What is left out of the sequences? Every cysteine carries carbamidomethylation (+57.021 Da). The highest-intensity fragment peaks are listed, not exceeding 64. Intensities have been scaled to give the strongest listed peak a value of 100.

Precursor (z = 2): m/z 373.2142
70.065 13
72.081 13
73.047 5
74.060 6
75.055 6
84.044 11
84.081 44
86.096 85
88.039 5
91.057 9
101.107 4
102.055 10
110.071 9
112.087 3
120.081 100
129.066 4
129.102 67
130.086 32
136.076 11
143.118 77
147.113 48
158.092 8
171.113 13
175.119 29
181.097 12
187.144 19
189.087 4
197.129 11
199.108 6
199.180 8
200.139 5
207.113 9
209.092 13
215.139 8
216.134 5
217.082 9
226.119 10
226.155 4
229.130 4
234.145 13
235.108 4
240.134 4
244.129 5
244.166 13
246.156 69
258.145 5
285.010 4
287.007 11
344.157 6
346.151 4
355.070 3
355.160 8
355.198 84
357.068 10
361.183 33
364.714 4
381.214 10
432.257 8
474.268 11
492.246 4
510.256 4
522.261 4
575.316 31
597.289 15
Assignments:
y(1) +R	175.119
y(2) +A	246.156
y(3) +N(+0.98)	361.183
y(4) +I	474.268
y(5) +T	575.316
b(2) +GI	171.113
y(1)-NH3	158.092
y(2)-NH3	229.130
y(3)-NH3	344.157
a(2)	143.118
a(3)	244.166
imm. T	74.060
imm. L/I	86.096
imm. R-NH3	112.087
Assignment: GITIN(+0.98)AR, 0.99
Mods: deamidation on N5 | Theoretical neutral mass: 744.4130 Da | Matched intensity: 35% | Bond coverage: 5 of 6 | Measured neutral mass: 744.414 Da | Stretches of unproven order: G1-I2

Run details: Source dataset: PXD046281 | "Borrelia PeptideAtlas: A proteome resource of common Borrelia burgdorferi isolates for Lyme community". Material from Borreliella burgdorferi was analysed. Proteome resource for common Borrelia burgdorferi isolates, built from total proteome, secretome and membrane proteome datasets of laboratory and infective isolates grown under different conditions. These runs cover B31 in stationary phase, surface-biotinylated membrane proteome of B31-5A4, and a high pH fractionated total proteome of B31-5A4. Sample details: run type: fraction series; strain: B31-5A4; extract: total proteome, high pH reversed-phase fractionation; fraction: fraction 8.